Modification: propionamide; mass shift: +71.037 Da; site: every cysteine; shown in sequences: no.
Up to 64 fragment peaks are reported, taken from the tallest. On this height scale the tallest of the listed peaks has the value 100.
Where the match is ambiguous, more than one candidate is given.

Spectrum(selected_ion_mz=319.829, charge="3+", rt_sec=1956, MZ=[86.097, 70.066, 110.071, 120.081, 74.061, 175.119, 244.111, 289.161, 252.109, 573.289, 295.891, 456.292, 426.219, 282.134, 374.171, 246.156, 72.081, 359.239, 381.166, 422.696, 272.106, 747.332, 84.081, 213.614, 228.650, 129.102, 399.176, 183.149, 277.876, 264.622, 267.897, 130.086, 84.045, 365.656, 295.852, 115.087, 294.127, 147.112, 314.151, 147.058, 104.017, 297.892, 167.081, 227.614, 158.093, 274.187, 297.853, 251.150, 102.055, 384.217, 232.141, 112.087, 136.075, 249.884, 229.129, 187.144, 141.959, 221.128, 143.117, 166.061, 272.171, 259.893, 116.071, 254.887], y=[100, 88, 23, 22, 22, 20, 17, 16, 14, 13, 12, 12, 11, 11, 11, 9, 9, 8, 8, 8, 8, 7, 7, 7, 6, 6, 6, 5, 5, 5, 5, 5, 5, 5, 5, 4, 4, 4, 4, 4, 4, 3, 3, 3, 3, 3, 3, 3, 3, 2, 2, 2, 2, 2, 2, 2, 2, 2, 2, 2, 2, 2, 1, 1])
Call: LPCFHGGR, probability 0.99
Molecular formula: C42H64N14O10S | Share of listed intensity explained: 67% | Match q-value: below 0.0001 | From protein: Contactin-associated protein 1 (CNTNAP1, P78357) | Location: 966-973 | Organism: Homo sapiens | Precursor neutral mass: 956.465 Da
Annotated peaks: immonium P (70.066), immonium L/I (86.097), immonium H (110.071), immonium R-NH3 (112.087), immonium F (120.081), y(1)-NH3+ (158.093), y(1)+ (175.119), a(2)+ (183.149), y(4)++ (213.614), y(2)+ (232.141), internal PC-CO (244.111), internal HGG (252.109), internal PC (272.106), y(7)+++ (282.134), y(3)+ (289.161), precursor-NH3+++ (314.151), y(6)-NH3++ (365.656), y(6)++ (374.171), internal FHGG (399.176), y(7)++ (422.696), y(4)+ (426.219), y(5)+ (573.289), y(6)+ (747.332)

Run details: Organism(s): Homo sapiens. The sample: material: brain tissue, Brodmann area 39; extract: sarkosyl-insoluble fraction; clinical group: corticobasal degeneration. Digestion enzyme: trypsin. Which instrument and fragmentation? Q Exactive HF and HCD.